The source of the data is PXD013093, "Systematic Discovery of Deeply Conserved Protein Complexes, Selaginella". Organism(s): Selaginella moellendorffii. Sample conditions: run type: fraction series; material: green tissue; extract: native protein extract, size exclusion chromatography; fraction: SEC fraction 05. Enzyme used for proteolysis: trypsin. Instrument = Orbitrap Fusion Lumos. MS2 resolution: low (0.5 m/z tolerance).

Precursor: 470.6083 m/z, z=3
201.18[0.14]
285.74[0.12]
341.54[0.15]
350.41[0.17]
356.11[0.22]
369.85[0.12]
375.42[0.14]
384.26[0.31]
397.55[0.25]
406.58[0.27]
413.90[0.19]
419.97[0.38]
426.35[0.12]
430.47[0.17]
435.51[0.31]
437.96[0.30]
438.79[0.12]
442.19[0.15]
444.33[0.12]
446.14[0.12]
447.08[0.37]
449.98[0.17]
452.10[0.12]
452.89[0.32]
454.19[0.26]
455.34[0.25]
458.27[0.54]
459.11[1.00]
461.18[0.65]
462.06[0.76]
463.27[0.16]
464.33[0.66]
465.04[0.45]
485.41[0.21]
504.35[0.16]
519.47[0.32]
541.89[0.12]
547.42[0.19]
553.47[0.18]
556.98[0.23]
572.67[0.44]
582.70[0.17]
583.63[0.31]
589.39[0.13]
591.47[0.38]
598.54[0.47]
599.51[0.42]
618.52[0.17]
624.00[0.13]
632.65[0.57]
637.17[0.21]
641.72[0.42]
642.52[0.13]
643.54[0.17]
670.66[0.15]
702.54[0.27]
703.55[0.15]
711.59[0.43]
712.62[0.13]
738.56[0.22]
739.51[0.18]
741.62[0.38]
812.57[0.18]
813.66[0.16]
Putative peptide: KVQEITGTVHGIK
Certainty: almost certain, 99%
Modifications: none | Formula: C62H108N18O19 | Share of listed intensity explained: 20% | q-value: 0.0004 | Order not shown by the fragments: V2-E4, G7-T8, V9-H10, G11-I12
Labelled peaks:
350.41  b6++
465.04  parent-H2O+++
485.41  b4
547.42  b10++
553.47  y5
598.54  b5
632.65  b12++
641.72  y12++
711.59  y7
712.62  y7 M+1
812.57  y8